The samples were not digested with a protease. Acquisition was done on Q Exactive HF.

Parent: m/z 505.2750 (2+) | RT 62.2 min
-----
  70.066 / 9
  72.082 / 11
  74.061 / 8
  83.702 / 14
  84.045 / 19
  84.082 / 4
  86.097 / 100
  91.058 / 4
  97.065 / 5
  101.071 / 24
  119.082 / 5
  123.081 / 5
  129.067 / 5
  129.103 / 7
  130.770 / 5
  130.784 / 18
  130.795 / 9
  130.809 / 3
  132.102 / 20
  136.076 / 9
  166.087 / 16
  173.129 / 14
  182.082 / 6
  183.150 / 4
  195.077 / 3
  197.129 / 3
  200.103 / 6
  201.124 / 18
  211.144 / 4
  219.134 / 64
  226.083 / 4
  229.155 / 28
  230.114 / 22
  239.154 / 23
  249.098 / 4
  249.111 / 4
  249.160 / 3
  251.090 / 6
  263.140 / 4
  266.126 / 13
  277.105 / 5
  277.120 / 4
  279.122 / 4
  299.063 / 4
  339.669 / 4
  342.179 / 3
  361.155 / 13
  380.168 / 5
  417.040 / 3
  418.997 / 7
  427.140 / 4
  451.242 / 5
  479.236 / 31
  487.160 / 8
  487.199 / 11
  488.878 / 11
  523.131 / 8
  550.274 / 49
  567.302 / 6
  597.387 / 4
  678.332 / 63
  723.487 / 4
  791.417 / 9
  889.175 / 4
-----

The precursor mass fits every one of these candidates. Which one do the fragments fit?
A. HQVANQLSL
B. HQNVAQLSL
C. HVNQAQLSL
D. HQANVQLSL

B.

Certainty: very strong, 99%
Fragment ions: immonium L/I (86.097); y2 (219.134); b6 (678.332); b5 (550.274); b4 (479.236); immonium Q (101.071); y1 (132.102); immonium Q-NH3 (84.045); y2-H2O (201.124); b2 (266.126); immonium V (72.082); b7 (791.417); int. AQ (200.103); a4 (451.242); b3 (380.168); b6(2+) (339.669); b2-NH3 (249.098); int. QNV (342.179)